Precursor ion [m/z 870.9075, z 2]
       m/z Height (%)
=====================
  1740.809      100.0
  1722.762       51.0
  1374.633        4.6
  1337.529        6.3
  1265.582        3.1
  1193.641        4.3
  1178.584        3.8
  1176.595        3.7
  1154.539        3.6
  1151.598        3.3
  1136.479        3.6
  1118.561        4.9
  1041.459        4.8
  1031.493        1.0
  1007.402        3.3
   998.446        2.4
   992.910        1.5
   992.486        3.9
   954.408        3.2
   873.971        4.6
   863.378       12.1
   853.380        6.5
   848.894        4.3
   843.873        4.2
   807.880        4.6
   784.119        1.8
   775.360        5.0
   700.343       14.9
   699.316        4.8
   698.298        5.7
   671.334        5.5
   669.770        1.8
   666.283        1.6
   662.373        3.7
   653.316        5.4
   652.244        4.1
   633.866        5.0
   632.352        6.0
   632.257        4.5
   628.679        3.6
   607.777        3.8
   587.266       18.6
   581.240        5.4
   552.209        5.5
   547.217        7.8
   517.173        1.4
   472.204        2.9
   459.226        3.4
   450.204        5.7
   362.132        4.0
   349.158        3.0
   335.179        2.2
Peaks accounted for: 335.179 y3, 349.158 b3, 450.204 y4, 547.217 b5-H2O, 587.266 y5, 700.343 y6, 1041.459 b9, 1154.539 b10, 1176.595 y10, 1374.633 y12-H2O, 1740.809 precursor
Sequences that fit:
1) QGYESFETVLHN(+0.98)GMK - 70%
Precursor neutral mass: 1739.800 Da

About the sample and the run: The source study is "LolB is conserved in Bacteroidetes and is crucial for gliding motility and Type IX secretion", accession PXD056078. The material is from Flavobacterium johnsoniae. Enzyme: trypsin. Acquisition was done on timsTOF Pro.